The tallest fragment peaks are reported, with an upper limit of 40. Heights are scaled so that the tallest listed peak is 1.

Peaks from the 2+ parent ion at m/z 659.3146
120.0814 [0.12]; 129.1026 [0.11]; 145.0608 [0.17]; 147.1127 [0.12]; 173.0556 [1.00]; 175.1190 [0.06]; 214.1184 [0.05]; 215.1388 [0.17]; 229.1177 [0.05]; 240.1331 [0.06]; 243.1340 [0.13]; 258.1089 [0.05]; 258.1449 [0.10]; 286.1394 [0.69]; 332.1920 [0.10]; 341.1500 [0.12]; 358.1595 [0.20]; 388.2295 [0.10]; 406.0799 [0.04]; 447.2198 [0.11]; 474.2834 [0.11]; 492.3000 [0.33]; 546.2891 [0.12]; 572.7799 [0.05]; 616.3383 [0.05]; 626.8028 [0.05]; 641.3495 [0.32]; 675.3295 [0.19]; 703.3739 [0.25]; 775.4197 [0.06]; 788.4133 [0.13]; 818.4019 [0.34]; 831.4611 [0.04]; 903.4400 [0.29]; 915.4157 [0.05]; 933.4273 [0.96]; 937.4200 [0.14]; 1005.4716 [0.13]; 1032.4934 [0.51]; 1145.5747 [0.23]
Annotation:
m/z 147.1127: y1
m/z 332.1920: y3
m/z 447.2198: y4
m/z 546.2891: y5
m/z 675.3295: y6
m/z 788.4133: y7
m/z 903.4400: y8
m/z 1145.5747: y10
m/z 173.0556: b1
m/z 286.1394: b2
m/z 129.1026: y1-18
m/z 145.0608: a1
m/z 258.1449: a2
m/z 215.1388: internal LE-28
m/z 229.1177: internal DL
m/z 243.1340: internal LE
m/z 358.1595: internal LED
Matches:
#1 [Carbamyl]-ELEDLEVDGQK: 0.99
Mass error: +3.8 ppm
Protein match: RNA cytosine C(5)-methyltransferase NSUN2 (NSUN2, Q08J23)
Protein's organism: Homo sapiens

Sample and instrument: Sample source (organism): Homo sapiens. Recorded for this sample: run type: fraction series; strain: HEK293; material: cells; fraction: 02. Digestion of the proteins employed trypsin. Peptide fragmentation: HCD.